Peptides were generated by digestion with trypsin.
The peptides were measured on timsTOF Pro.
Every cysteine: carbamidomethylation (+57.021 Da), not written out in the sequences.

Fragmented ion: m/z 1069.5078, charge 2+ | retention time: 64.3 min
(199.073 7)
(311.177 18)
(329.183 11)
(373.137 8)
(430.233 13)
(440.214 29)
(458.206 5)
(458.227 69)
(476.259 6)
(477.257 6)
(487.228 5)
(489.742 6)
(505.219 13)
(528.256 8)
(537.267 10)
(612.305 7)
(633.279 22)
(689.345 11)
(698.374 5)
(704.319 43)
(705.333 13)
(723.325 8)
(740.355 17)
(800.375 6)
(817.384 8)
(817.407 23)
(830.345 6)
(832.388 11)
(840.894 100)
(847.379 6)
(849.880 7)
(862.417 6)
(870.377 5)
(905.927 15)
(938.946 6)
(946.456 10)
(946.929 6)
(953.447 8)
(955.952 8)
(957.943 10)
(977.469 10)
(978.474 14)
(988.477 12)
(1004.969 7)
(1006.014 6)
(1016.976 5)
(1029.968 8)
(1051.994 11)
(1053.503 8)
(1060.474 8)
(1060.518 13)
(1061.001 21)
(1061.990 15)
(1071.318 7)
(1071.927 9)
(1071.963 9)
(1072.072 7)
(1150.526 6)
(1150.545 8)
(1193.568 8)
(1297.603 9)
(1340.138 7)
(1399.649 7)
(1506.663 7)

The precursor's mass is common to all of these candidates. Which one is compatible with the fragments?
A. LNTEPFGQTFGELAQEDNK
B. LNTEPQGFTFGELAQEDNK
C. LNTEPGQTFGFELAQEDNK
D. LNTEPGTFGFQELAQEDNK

C, i.e. LNTEPGQTFGFELAQEDNK. Match counts for b and y ions: 11 for A, 12 for B, 14 for C and 10 for D.

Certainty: almost certain, 99%
Fragment ions: [(840.894, "y15++"), (458.227, "b4"), (704.319, "y6"), (440.214, "b4-H2O"), (817.407, "y7"), (633.279, "y5"), (1061.001, "precursor-NH3++"), (311.177, "b3-H2O"), (740.355, "b7"), (1060.518, "precursor-H2O++"), (505.219, "y4"), (430.233, "a4"), (988.477, "b9"), (329.183, "b3"), (832.388, "y15-NH3++"), (537.267, "b5-H2O"), (946.456, "y8"), (1297.603, "y11"), (1150.545, "y10"), (955.952, "y17++"), (373.137, "int. QED"), (723.325, "b7-NH3"), (612.305, "b6"), (800.375, "y7-NH3"), (946.929, "y17-H2O++")]